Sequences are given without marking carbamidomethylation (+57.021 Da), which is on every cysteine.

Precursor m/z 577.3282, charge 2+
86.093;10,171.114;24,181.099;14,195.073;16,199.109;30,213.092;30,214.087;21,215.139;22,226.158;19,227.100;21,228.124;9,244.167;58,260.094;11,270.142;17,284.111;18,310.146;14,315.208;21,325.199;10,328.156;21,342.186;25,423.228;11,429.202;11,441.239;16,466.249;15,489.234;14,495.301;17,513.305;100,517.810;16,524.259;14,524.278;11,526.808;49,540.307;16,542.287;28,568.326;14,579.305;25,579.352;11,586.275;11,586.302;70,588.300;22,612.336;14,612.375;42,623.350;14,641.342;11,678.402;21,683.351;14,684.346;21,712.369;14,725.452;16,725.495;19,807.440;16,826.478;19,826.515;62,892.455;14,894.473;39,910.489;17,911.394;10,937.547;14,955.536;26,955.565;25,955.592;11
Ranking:
1. TPETLVPTAPK | 99%
Calculated mass: 1152.6390 Da | Error: +2.4 ppm | Intensity explained: 53% | Bonds covered: 8 of 10 | Protein match: Mediator of DNA damage checkpoint protein 1 (MDC1, Q14676) | Protein positions: 1403-1413 | Protein's organism: Homo sapiens | Precursor neutral mass: 1152.642 Da
Assigned peaks: y2 = 244.167; y3 = 315.208; y5 = 513.305; y6 = 612.375; y7 = 725.452; y8 = 826.515; y9 = 955.536; y10^2 = 526.808; b2 = 199.109; b3 = 328.156; b4 = 429.202; b5 = 542.287; b6 = 641.342; b9 = 910.489; y2-H2O = 226.158; y5-H2O = 495.301; y9-H2O = 937.547; y10-H2O^2 = 517.810; b2-H2O = 181.099; b3-H2O = 310.146; b5-H2O = 524.278; b6-H2O = 623.350; a2 = 171.114; precursor-H2O^2 = 568.326; internal TL = 215.139; internal PETL = 441.239; internal PETLV = 540.307

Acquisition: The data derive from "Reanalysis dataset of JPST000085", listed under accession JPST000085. Derived from Homo sapiens. Recorded for this sample: strain: 585A1 induced pluripotent stem cell line; material: cells. Protease for the digest: trypsin. Source instrument: TripleTOF 5600.